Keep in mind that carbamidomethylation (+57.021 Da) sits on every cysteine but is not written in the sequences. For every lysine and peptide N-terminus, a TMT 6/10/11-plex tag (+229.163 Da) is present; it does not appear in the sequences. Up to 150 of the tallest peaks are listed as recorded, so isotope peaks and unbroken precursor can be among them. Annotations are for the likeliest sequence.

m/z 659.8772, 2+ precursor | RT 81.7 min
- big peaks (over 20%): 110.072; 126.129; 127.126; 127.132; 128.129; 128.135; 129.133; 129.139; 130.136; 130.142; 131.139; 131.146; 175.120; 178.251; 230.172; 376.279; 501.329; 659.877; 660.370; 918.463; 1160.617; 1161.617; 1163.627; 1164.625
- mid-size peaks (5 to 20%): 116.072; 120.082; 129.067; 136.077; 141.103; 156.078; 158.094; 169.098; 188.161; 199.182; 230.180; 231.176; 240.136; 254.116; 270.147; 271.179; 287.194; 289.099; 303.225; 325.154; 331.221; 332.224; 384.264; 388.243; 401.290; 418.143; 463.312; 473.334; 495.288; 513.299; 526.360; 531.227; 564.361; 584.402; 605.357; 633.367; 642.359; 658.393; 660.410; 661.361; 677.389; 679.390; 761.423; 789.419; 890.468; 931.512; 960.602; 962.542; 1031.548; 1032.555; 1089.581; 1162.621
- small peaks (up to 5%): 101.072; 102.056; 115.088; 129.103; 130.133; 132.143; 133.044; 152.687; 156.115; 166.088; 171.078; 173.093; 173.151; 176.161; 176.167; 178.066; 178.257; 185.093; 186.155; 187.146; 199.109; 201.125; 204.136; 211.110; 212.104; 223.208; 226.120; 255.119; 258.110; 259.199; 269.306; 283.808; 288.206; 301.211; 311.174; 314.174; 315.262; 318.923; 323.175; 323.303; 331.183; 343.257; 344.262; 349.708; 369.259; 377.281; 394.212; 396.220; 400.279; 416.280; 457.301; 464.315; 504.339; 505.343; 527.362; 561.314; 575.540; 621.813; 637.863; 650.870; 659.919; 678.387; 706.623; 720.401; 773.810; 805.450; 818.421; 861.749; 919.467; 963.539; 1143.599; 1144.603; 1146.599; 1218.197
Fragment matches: y1 +R (175.120), y2 +L (288.206), y3 +L (401.290), y6 +CQE (818.421), y7 +L (931.512), b1 +G (287.194), b2 +T (388.243), b3 +L (501.329), b5 +CQ (789.419), b6 +E (918.463), b7 +L (1031.548), y1-NH3 (158.094), y2-NH3 (271.179), y3-NH3 (384.264), a1 (259.199), a3 (473.334), a5 (761.423), a6 (890.468), precursor-H2O^2 (650.870), precursor^2 (659.877), internal CQE (418.143), internal LCQE (531.227), imm(Q) (101.072), imm(E) (102.056), imm(C(cam)) (133.044), intact tag (230.172), reporter (126.129), reporter (127.126), reporter (127.132), reporter (128.129), reporter (128.135), reporter (129.133), reporter (129.139), reporter (130.133), reporter (130.136), reporter (130.142), reporter (131.139), reporter (131.146), reporter isotope (132.143), intact tag isotope (231.176), b6 isotope (919.467), b7 isotope (1032.555)
ID: GTLCQELLR
Estimated confidence: secure, 99%
Also possible: none
Modified residues: only the fixed ones
Molecular formula: C53[13C]4H100N15[15N]O17S
Theoretical neutral mass: 1317.7278 Da
Precursor mass error: +9.2 ppm
Intensity explained: 55%
Cleavages seen: 7 of 8
Protein match: Guanylate kinase (gmk, Q24TX4)
Protein's organism: Desulfitobacterium hafniense
Residues the ladder does not order: C4-Q5

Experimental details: Taxonomy: Desulfitobacterium hafniense DCB-2. The sample: strain: DCB-2; material: cells; extract: OFF-Gel peptide fraction; fraction: 05. The proteins were cleaved with trypsin. Peptides were fragmented with HCD and the spectra were recorded on Orbitrap Fusion Lumos.